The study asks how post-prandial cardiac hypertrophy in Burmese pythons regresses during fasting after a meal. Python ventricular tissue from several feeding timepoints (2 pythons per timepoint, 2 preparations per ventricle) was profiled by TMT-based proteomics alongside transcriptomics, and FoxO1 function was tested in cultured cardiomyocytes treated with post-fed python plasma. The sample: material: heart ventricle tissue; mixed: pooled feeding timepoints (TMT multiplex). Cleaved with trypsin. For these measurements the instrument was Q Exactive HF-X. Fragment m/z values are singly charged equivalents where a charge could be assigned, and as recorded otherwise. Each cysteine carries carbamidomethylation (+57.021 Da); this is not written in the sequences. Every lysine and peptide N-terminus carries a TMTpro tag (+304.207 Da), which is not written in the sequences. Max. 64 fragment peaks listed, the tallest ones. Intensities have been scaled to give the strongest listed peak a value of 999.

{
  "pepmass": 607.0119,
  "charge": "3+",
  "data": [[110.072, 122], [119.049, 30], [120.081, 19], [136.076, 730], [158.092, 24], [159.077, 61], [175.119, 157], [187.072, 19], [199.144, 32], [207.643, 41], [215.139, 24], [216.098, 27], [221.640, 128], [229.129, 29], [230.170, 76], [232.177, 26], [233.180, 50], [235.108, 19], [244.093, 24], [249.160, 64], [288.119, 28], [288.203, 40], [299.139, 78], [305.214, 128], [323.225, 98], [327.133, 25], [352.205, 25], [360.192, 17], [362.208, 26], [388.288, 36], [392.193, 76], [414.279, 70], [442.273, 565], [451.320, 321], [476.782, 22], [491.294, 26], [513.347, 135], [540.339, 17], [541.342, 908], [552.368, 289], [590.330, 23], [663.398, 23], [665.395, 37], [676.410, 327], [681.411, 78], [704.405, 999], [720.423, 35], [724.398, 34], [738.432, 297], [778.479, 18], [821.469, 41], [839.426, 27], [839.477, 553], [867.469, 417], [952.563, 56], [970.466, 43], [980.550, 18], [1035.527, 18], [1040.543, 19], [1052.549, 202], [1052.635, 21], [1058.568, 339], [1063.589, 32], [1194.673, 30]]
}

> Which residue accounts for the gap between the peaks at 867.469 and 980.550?
A gap of 113.081 fits leucine or isoleucine (L/I), residue mass 113.084.

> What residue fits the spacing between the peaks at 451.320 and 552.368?
The residue matching the gap of 101.048 is threonine (T), residue mass 101.048.

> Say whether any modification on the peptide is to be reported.
No modification to report.

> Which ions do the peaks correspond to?
704.405: b3+ | 541.342: b2+ | 136.076: Imm-Y | 442.273: b1+ | 839.477: y5+ | 867.469: b4+ | 676.410: a3+ | 451.320: y1+ | 738.432: y4+ | 552.368: y2+ | 513.347: a2+ | 221.640: b1++ | 305.214: intact tag | 110.072: Imm-H | 299.139: internal YY-CO | 681.411: y3+ | 414.279: a1+ | 159.077: internal TG | 952.563: y6+ | 821.469: y5-H2O+ | 720.423: y4-H2O+ | 1063.589: b6-H2O+ | 288.119: internal TGE | 327.133: internal YY | 215.139: internal IT | 663.398: y3-H2O+ | 476.782: y6++ | 187.072: internal GE | 980.550: b5+

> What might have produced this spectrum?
{"HVYYITGETK": 0.99}

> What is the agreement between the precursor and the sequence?
Calc. m/z 607.0130, error -1.9 ppm.

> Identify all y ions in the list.
y1, y2, y3, y4, y5 and y6.

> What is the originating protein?
Heat shock protein HSP 90-alpha (HSP90AA1, A0A9F2WCM8), residues 486 to 495.